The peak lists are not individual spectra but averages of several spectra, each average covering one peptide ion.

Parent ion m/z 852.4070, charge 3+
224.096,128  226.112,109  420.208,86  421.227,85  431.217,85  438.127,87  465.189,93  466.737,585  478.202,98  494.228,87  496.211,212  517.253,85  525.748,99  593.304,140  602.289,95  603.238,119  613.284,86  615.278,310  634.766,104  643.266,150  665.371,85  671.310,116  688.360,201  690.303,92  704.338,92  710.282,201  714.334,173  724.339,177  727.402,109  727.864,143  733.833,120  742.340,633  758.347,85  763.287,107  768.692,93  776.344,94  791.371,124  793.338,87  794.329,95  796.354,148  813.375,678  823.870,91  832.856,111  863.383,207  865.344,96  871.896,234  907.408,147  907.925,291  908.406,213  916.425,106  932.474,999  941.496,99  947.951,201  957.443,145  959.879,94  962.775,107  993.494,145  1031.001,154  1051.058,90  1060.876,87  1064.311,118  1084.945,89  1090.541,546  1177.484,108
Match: GYFQFVAPC(cam)TFFGTPFVQEGQK (good)
Mods: carbamidomethylation on C9
Formula: C122H167N27O32S
Theoretical neutral mass: 2554.1991 Da
Cleavages seen: 8 of 21
Order not fixed by the main ion series: G1-Q4, P8-F12, P15-F16, V17-K22
Fragment assignments: 932.474 (y8) | 813.375 (b7) | 742.340 (b6) | 466.737 (y8^2) | 1090.541 (y10) | 615.278 (a5) | 907.925 (y16^2 iso1) | 871.896 (y15^2) | 496.211 (b4) | 863.383 (y15-17^2) | 710.282 (PC(cam)TFFG internal) | 688.360 (y6) | 947.951 (y17-18^2) | 724.339 (b6-18) | 643.266 (b5) | 796.354 (b7-17) | 907.408 (y16^2) | 671.310 (y6-17) | 478.202 (b4-18) | 517.253 (y9^2)

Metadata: Species sampled: Zea mays. These are CID spectra.